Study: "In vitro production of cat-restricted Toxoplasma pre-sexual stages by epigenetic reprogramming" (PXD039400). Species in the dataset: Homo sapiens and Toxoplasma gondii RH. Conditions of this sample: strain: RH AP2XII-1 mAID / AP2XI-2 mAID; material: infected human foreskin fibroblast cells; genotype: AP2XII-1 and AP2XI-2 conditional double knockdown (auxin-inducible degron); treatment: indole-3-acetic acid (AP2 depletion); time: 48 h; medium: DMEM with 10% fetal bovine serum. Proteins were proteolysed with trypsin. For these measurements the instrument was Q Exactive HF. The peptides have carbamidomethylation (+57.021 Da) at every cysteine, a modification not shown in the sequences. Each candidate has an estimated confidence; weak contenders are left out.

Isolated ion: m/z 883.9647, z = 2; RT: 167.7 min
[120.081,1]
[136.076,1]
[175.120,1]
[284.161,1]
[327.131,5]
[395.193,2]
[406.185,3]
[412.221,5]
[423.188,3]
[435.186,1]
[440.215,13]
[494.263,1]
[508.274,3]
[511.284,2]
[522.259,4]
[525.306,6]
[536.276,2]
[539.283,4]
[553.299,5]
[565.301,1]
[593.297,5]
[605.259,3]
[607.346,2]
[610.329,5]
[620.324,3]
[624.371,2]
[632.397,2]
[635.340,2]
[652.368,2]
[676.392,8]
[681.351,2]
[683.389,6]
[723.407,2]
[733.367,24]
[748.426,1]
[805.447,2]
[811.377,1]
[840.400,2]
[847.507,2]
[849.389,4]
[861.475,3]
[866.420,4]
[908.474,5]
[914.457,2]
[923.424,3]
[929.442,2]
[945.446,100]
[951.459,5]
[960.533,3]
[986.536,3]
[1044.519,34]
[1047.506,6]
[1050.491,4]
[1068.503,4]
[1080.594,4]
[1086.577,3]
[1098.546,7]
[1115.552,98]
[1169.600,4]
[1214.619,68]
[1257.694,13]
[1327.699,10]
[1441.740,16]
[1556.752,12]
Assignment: LPDNLVAVPDVVEACR
Reliability: 0.99
Also possible: nothing close
Chemical formula: C76H127N21O25S; Theoretical neutral mass: 1765.9033 Da; Explained intensity: 75%; Bonds covered: 10 of 15; Measured neutral mass: 1765.915 Da
Fragment matches: 175.120 is y1+ | 406.185 is y3+ | 733.367 is y6+ | 945.446 is y8+ | 1044.519 is y9+ | 1115.552 is y10+ | 1214.619 is y11+ | 1327.699 is y12+ | 1441.740 is y13+ | 1556.752 is y14+ | 440.215 is b4+ | 553.299 is b5+ | 652.368 is b6+ | 723.407 is b7+ | 423.188 is b4-NH3+ | 536.276 is b5-NH3+ | 635.340 is b6-NH3+ | 805.447 is b8-NH3+ | 412.221 is a4+ | 525.306 is a5+ | 624.371 is a6+ | 327.131 is internal PDN | 539.283 is internal PDNLV